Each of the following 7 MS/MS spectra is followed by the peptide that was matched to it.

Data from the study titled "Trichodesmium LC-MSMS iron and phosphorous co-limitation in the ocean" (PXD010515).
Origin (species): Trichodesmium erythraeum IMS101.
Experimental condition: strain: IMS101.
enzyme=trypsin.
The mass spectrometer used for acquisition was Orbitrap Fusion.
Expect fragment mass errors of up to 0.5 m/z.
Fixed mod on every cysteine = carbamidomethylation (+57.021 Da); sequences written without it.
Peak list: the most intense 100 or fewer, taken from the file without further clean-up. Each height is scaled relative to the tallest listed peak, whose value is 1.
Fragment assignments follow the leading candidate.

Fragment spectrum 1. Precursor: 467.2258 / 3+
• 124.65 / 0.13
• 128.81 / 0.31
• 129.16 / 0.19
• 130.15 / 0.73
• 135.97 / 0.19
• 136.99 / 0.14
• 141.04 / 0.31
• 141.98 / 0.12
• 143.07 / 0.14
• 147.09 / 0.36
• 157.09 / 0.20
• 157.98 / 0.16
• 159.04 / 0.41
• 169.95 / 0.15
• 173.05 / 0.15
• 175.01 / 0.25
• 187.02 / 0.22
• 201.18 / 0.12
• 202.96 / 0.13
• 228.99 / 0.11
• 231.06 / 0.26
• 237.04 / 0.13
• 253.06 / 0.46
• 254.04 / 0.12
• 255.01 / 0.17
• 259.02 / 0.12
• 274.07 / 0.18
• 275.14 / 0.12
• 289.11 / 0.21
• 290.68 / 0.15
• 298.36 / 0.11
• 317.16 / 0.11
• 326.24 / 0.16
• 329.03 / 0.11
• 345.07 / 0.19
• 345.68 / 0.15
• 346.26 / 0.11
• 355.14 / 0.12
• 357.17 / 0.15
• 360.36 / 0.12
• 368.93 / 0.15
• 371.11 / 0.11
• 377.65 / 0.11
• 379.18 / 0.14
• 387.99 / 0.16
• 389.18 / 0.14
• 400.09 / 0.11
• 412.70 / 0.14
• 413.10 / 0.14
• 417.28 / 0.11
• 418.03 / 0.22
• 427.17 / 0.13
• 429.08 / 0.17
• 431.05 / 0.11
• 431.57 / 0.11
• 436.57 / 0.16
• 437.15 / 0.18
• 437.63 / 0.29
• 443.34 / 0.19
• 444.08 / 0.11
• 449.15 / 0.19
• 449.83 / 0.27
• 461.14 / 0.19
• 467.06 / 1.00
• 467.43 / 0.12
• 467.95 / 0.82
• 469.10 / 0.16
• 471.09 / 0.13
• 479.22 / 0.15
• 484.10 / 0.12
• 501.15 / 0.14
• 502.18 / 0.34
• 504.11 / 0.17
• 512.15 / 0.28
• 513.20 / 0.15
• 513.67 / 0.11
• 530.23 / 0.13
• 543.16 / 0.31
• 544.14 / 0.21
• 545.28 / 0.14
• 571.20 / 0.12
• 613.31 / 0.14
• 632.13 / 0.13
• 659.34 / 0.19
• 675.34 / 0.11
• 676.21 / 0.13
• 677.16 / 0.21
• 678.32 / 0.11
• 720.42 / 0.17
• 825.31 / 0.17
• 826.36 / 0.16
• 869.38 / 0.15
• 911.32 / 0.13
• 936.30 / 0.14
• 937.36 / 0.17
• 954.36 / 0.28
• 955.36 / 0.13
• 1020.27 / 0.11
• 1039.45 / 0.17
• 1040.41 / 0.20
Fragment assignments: y1+ 147.09, y3+ 317.16, y7+ 937.36, y8++ 543.16, b2+ 187.02, b7++ 449.15, imm(Y) 135.97, imm(W) 159.04
Interpretation: GEEFDRYWGLK (prob. 90%)
Precursor error: -0.9 ppm
Source protein: Response regulator receiver protein (Tery_3248, Q10ZG2)
Location: 85-95
Stretches of unproven order: G1-E2, D5-Y7, G9-L10

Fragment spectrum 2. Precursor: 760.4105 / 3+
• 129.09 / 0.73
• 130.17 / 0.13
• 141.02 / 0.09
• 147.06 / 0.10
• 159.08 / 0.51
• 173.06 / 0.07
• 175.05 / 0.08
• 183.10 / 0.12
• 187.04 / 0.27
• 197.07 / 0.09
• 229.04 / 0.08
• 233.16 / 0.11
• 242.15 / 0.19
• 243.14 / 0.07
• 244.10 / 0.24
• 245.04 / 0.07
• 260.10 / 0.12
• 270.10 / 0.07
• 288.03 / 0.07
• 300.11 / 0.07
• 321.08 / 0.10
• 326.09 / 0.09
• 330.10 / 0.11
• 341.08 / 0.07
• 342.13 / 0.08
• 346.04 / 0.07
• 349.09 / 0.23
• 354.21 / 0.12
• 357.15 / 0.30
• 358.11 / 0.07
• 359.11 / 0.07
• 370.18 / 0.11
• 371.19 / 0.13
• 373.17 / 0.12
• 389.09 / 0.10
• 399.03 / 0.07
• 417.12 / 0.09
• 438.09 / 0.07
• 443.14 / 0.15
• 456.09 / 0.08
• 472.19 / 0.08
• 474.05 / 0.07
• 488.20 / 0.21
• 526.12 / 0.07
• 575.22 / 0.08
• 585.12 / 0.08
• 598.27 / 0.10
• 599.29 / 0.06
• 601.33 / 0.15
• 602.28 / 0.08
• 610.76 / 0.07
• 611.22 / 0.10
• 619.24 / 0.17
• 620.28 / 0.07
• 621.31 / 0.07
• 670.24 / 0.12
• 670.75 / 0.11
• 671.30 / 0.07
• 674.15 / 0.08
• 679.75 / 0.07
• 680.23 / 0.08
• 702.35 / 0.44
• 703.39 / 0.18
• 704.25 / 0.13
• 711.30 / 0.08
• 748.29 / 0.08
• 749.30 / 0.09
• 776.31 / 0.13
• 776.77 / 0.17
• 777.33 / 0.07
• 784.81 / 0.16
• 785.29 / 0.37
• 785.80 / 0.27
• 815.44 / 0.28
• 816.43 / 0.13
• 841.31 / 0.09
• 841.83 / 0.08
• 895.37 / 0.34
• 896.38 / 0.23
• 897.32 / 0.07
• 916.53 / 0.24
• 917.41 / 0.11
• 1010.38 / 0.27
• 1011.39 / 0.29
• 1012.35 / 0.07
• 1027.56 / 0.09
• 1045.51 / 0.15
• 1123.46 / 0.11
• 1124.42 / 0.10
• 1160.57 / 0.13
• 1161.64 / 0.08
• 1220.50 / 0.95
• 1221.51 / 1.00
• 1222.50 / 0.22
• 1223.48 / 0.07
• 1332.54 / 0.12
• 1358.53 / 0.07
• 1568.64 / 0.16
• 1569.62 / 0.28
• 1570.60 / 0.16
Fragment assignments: y1+ 175.05, y3+ 371.19, y4+ 472.19, y5+ 619.24, y6+ 748.29, y7+ 895.37, y8+ 1010.38, y9+ 1123.46, y10+ 1220.50, y10++ 611.22, y13+ 1568.64, y13++ 785.29, y14++ 841.31, y17+++ 680.23, b2+ 242.15, b3+ 370.18, b5+ 598.27, b6+ 711.30, b18+++ 702.35, y11-H2O++ 670.24, a3+ 342.13, y5+ iso1 620.28, y7+ iso1 896.38
Interpretation: LKQDIIPNHPIDFEFTPVR (prob. 99%)
Precursor error: -0.6 ppm
Source protein: Cytochrome c oxidase subunit 2 (Tery_0278, Q119R4)
Location: 202-220
Stretches of unproven order: L1-K2, D4-I5, P7-H9, P17-V18

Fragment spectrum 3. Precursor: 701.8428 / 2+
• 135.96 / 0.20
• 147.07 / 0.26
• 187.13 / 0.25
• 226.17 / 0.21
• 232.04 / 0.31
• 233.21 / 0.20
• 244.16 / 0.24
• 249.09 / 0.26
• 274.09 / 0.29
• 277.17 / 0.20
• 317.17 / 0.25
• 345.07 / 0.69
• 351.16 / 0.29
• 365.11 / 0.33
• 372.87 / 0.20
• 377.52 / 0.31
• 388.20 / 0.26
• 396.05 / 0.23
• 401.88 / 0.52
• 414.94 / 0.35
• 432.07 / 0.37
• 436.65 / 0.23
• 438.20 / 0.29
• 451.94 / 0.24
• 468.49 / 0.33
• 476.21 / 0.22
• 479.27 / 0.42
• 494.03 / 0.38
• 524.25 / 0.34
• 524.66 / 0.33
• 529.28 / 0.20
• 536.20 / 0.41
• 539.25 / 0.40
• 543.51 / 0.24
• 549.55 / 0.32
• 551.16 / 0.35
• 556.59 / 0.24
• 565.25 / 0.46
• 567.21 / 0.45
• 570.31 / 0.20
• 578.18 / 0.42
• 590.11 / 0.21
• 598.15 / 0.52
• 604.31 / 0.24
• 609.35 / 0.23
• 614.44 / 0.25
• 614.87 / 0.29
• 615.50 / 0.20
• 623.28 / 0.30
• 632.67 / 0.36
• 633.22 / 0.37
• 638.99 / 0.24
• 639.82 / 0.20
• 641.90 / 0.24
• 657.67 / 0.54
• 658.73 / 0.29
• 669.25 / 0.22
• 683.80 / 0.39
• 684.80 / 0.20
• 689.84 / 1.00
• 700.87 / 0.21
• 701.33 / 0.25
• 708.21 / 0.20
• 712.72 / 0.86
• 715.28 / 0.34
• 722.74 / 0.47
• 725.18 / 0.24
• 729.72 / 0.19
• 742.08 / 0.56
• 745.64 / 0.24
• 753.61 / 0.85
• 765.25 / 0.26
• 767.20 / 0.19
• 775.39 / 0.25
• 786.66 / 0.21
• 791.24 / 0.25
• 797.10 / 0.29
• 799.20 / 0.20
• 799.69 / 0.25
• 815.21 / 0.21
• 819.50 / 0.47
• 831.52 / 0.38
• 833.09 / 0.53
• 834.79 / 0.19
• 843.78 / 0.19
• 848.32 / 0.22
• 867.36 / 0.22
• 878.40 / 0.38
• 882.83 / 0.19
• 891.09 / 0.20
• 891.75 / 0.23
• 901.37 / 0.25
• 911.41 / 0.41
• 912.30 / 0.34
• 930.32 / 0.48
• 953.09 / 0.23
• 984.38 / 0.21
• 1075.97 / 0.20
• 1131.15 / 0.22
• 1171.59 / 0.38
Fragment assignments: y1+ 147.07, y2+ 244.16, y9+ 911.41, y11+ 1171.59, b2+ 232.04, b3+ 345.07, b8+ 930.32, y2-H2O+ 226.17, b7-H2O+ 775.39, a3+ 317.17
Interpretation: CAIFEATHGTAPK (prob. 90%)
Precursor error: -0.0 ppm
Source protein: Isocitrate dehydrogenase [NADP] (Tery_0071, Q11A94)
Location: 387-399
Stretches of unproven order: C1-A2, E5-H8, G9-A11

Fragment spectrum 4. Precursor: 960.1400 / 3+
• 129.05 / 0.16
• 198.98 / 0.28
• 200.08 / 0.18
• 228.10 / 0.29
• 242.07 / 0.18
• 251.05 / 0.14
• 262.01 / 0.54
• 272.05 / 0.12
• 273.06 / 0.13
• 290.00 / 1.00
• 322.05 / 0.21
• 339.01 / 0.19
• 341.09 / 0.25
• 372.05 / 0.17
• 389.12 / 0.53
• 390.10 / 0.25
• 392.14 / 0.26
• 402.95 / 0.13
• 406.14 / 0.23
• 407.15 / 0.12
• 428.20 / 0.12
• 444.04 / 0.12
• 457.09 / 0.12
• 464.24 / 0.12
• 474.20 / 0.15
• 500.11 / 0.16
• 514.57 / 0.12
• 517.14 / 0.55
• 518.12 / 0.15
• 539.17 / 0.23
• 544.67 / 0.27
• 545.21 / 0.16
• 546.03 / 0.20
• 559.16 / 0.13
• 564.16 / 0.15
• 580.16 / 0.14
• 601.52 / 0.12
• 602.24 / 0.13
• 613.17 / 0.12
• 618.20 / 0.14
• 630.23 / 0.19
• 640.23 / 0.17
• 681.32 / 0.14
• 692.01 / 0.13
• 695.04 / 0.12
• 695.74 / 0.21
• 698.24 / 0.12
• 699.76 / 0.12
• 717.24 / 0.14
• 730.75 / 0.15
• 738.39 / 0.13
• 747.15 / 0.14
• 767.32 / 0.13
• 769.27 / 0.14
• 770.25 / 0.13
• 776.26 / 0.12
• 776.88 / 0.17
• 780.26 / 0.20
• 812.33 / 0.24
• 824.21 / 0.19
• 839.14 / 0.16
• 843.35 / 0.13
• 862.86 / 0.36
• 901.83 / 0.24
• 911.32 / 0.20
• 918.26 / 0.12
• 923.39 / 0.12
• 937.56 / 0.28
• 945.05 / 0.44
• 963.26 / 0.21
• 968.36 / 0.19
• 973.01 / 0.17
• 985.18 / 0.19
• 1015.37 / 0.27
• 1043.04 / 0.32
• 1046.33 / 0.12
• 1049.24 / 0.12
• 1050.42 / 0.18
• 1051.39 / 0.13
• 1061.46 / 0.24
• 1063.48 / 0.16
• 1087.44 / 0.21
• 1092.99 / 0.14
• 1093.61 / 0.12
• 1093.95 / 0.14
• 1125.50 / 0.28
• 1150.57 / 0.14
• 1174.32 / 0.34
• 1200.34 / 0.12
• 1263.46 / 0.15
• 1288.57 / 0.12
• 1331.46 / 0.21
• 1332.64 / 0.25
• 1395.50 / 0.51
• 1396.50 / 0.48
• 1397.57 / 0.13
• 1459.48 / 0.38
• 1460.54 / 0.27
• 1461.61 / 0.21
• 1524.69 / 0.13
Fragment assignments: y4+ 392.14, y5+ 539.17, y6+ 640.23, y7+ 769.27, y11+ 1263.46, y13+ 1459.48, y13++ 730.75, y21++ 1125.50, b2+ 290.00, b3+ 389.12, b4+ 517.14, b5+ 630.23, b6+ 717.24, y1-H2O+ 129.05, b2-H2O+ 272.05, b4-NH3+ 500.11, b5-NH3+ 613.17, a2+ 262.01, a5+ 602.24, a8+ 923.39, b4+ iso1 518.12, y13+ iso1 1460.54
Interpretation: CEVQISYAIGVAKPVSM[+15.9949]M[+15.9949]IETFGTSK (prob. 90%)
Precursor error: +0.7 ppm
Source protein: S-adenosylmethionine synthase (metK, Q10VU5)
Location: 316-341
Stretches of unproven order: C1-E2, Y7-K13, P14-V15, S16-I19, G23-K26

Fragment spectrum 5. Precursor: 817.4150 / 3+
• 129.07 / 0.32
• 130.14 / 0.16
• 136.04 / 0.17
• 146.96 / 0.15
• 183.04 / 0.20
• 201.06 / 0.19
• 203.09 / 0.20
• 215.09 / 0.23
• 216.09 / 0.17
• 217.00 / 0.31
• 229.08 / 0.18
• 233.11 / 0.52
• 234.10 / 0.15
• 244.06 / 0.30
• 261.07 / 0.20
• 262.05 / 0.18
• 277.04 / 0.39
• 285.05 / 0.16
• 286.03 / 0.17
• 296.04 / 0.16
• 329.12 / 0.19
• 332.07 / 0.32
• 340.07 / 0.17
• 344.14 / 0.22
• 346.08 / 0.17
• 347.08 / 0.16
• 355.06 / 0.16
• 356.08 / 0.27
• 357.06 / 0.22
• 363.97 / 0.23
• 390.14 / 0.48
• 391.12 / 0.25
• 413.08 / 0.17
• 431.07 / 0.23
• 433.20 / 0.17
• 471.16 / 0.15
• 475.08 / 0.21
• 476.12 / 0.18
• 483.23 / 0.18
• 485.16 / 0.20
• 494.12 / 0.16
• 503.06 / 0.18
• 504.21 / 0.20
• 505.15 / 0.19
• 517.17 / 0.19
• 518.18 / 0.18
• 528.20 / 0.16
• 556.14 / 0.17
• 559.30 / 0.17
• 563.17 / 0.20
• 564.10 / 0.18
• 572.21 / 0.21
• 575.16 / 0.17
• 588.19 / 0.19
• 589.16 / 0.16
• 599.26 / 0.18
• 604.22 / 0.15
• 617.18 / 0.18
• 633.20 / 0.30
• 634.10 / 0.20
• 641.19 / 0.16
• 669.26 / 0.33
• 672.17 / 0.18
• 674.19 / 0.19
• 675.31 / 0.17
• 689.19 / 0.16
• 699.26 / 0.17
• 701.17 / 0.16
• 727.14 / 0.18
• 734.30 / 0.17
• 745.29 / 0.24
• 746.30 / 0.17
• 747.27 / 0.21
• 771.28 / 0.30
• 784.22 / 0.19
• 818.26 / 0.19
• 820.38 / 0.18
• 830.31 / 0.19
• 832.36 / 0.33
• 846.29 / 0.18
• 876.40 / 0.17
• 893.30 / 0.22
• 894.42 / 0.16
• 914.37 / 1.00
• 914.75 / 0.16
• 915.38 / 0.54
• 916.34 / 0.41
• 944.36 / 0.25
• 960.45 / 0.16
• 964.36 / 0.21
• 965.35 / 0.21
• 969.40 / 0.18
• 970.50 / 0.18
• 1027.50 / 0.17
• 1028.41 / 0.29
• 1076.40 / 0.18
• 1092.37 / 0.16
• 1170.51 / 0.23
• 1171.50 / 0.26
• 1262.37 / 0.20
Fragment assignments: y1+ 146.96, y4+ 504.21, y5+ 633.20, y7+ 893.30, y8+ 964.36, y9+ 1092.37, b2+ 203.09, b4+ 431.07, b10++ 559.30, y1-H2O+ 129.07, y7-NH3+ 876.40, b4-H2O+ 413.08, y7+ iso1 894.42
Interpretation: SDLDSELKTQIQQAFLELEDK (prob. 99%)
Precursor error: +0.3 ppm
Source protein: Phosphonate ABC transporter, periplasmic phosphonate-binding protein (Tery_0366, Q119I9)
Location: 240-260
Stretches of unproven order: S1-D2, L3-D4, S5-Q10, I11-Q12, F15-L16, L18-D20

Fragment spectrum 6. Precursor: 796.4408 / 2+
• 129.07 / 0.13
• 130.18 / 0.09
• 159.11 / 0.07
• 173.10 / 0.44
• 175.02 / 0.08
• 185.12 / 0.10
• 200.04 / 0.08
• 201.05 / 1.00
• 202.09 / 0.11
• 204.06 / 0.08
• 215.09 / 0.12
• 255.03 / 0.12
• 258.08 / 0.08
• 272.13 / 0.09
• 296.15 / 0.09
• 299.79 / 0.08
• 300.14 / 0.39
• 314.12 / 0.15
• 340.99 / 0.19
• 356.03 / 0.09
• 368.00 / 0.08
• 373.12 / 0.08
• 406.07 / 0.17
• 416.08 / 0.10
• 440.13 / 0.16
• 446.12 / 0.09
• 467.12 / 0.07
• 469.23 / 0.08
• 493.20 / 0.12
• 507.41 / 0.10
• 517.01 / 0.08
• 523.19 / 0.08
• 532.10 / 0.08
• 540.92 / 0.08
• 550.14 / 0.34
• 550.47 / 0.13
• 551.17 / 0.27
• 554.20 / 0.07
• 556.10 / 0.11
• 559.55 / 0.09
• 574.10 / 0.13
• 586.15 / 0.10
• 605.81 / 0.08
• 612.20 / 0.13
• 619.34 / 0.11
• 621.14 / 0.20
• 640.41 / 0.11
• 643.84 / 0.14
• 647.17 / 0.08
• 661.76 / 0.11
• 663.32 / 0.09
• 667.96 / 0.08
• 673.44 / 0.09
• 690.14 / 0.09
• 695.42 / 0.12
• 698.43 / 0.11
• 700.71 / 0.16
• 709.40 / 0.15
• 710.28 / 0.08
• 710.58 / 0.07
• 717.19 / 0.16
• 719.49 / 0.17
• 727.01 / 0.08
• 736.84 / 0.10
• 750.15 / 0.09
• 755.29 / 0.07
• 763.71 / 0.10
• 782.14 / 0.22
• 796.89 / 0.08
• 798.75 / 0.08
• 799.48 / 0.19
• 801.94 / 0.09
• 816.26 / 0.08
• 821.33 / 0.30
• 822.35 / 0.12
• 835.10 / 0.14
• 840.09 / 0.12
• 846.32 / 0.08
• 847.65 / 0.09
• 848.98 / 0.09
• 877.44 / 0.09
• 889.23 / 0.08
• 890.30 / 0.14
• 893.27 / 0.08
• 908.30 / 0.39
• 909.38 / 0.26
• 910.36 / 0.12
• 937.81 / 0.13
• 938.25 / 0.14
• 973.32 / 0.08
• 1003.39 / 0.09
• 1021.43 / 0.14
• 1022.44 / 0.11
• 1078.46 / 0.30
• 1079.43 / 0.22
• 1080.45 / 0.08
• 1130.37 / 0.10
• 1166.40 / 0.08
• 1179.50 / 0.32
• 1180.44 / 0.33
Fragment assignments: y2+ 204.06, y4+ 406.07, y5+ 493.20, y6+ 550.14, y7+ 663.32, y9+ 821.33, y10+ 908.30, y11+ 1021.43, y12+ 1078.46, y13+ 1179.50, b2+ 201.05, b3+ 300.14, y6-H2O+ 532.10, y11-H2O+ 1003.39, b6-NH3+ 554.20, a2+ 173.10, a3+ 272.13, y9+ iso1 822.35, y10+ iso1 909.38, y11+ iso1 1022.44, y12+ iso1 1079.43
Interpretation: TVVITGISGTLGSAMGK (prob. 99%)
Precursor error: +1.2 ppm
Source protein: NAD-dependent epimerase/dehydratase domain-containing protein (Tery_1076, Q116X9)
Location: 3-19
Stretches of unproven order: T1-V2, G9-T10, A14-M15, G16-K17

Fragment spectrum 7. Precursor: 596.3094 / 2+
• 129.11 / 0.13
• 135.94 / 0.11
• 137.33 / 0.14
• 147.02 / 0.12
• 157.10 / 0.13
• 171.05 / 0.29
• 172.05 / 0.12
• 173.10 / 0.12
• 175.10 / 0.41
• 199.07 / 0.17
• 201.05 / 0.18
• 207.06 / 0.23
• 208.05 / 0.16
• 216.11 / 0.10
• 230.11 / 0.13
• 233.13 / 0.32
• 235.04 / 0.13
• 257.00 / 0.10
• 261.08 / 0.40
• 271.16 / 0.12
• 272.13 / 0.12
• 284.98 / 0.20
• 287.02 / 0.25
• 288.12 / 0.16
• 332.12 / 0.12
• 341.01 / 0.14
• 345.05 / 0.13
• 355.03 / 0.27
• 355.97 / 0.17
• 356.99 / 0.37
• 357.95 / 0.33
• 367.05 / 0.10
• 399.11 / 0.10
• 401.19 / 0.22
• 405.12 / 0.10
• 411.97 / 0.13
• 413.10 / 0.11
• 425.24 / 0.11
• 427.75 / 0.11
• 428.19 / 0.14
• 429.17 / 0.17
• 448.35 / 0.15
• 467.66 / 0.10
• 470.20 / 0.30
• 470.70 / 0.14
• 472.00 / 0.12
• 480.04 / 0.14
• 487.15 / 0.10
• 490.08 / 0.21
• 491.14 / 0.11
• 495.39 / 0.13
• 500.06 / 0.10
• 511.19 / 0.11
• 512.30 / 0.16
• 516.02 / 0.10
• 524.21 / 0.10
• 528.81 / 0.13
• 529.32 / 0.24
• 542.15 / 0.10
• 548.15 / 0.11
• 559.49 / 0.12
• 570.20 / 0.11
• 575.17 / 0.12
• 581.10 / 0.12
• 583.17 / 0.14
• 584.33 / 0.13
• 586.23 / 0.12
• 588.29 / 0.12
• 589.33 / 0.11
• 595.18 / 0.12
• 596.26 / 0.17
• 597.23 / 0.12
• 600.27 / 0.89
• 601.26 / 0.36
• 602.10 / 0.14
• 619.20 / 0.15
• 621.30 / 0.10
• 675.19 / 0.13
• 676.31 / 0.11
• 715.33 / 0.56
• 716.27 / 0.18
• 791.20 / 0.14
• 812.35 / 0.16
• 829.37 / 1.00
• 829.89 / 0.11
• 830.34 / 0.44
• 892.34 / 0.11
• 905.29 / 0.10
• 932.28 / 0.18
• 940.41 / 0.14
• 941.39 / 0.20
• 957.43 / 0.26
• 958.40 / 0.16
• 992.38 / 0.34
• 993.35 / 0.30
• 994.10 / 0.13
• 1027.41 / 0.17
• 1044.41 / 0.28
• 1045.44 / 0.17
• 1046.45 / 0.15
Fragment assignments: y1+ 175.10, y2+ 288.12, y3+ 401.19, y4+ 529.32, y5+ 600.27, y6+ 715.33, y7+ 829.37, y8+ 957.43, y9+ 1044.41, b2+ 235.04, b7+ 791.20, y7-NH3+ 812.35, y8-NH3+ 940.41, y9-NH3+ 1027.41, b3-H2O+ 345.05, b5-NH3+ 575.17, a2+ 207.06, y5+ iso1 601.26, y6+ iso1 716.27, y8+ iso1 958.40, y9+ iso1 1045.44
Interpretation: FSQNDAQILR (prob. 99%)
Precursor error: -0.1 ppm
Source protein: DNA polymerase I (Tery_0546, Q118S8)
Location: 951-960
Stretches of unproven order: none